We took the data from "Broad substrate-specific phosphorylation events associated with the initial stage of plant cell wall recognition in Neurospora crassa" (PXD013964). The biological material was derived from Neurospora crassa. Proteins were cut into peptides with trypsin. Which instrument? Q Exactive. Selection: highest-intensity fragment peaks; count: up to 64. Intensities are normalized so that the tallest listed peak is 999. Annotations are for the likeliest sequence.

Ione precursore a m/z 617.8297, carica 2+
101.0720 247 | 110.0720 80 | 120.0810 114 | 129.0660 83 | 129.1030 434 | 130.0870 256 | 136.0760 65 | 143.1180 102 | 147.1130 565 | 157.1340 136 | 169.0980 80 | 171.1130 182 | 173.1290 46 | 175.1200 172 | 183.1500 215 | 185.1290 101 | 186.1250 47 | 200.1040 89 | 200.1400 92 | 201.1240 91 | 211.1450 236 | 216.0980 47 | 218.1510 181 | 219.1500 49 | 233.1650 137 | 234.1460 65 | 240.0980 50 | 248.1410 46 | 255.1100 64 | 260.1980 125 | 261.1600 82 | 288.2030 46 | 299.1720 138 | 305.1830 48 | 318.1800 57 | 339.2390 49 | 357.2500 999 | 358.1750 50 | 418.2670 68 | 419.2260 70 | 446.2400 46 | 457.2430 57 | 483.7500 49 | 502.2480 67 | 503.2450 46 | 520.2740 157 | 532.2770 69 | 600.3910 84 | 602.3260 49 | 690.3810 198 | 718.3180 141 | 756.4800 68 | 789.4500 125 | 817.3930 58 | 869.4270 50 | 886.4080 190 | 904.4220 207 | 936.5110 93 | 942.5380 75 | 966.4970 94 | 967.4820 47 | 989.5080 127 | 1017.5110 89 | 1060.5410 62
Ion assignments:
147.1130  y1
218.1510  y2
418.2670  y4
502.2480  b4
718.3180  b6
817.3930  b7
904.4220  b8
1017.5110  b9
129.1030  y1-H2O
130.0870  y1-NH3
200.1400  y2-H2O
201.1240  y2-NH3
255.1100  b2-NH3
886.4080  b8-H2O
989.5080  a9
Candidate: DRVMDTVSLAK
ID confidence: secure
Could also be: none in contention
Formula: C51H91N15O18S
Calculated mass: 1233.6387 Da
Share of listed intensity explained: 33%
Bond coverage: 6 of 10
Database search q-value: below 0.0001
Protein: Topisomerase II associated protein (NCU06540, Q7S9I6)
Location: 788-798
Taxon: Neurospora crassa
Order not fixed by the main ion series: D1-M4, D5-T6